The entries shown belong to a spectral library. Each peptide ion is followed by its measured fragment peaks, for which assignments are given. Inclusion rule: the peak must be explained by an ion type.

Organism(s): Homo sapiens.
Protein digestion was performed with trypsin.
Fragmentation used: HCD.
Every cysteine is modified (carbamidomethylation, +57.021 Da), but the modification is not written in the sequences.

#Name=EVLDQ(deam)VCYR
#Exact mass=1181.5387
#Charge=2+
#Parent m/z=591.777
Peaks
175.119 [28] y1;
185.164 [17] internal VL-CO;
201.123 [100] a2;
211.107 [11] b2-H2O;
213.159 [10] internal VL;
217.081 [12] internal DQ(deam)-CO;
229.118 [53] b2;
245.077 [23] internal DQ(deam);
324.191 [12] b3-H2O;
498.210 [30] y3;
597.280 [46] y4;
726.323 [56] y5;
841.347 [95] y6;
954.434 [89] y7
END
Posterior probability: 0.99